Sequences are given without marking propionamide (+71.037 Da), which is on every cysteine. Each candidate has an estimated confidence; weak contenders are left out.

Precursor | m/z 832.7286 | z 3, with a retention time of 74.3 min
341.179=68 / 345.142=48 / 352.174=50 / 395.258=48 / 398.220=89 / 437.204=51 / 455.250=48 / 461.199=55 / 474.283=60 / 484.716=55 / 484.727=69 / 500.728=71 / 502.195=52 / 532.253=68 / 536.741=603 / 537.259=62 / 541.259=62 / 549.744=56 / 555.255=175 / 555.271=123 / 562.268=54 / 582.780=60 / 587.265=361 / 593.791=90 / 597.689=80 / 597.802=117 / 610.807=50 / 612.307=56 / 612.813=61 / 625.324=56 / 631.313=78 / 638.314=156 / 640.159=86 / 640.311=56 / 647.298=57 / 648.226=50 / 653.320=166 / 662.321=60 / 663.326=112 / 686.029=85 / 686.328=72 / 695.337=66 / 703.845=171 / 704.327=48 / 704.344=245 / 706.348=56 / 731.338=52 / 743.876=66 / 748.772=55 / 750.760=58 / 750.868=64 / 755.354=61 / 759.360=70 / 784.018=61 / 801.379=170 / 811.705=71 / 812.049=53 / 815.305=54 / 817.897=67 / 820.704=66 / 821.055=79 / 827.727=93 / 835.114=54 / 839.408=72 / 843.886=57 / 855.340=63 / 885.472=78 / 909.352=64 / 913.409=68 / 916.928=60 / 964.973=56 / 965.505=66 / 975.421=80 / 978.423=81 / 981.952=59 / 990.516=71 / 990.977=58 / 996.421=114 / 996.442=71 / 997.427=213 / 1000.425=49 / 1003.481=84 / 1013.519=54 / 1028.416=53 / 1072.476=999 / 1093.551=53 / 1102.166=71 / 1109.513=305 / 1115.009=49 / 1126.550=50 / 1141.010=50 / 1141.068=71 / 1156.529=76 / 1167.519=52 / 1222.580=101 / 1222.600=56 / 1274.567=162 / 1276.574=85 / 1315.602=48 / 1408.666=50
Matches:
1. LHFSCSSYLITTPCYSDAFAK | 90%
Chemical formula: C113H166N26O34S2; Calculated monoisotopic mass: 2495.1501 Da; Share of listed intensity explained: 43%; From protein: AP-3 complex subunit delta-1 (AP3D1, O14617); Organism: Homo sapiens; Observed mass: 2495.164 Da; Residues the ladder does not order: L1-F3, S4-Y8, S16-K21
Assigned peaks: b3 398.220; y9++ 536.741; b9++ 555.255; y10++ 587.265; y6 638.314; b11-H2O++ 653.320; b11++ 662.321; b12-H2O++ 703.845; b12-H2O++ isotope 704.344; y13++ 750.868; y7 801.379; y8 975.421; b8-H2O 978.423; b8 996.421; y9 1072.476; b9 1109.513; y19-NH3++ 1115.009; b10 1222.600; y11 1274.567

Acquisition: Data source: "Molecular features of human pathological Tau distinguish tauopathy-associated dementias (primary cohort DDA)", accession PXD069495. Species: Homo sapiens. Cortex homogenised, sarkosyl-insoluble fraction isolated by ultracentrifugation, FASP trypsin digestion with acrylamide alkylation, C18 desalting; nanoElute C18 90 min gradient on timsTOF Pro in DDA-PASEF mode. Experimental condition: material: cerebral cortex; clinical group: chronic traumatic encephalopathy; extract: sarkosyl-insoluble fraction. Enzyme: trypsin. Recorded on timsTOF Pro.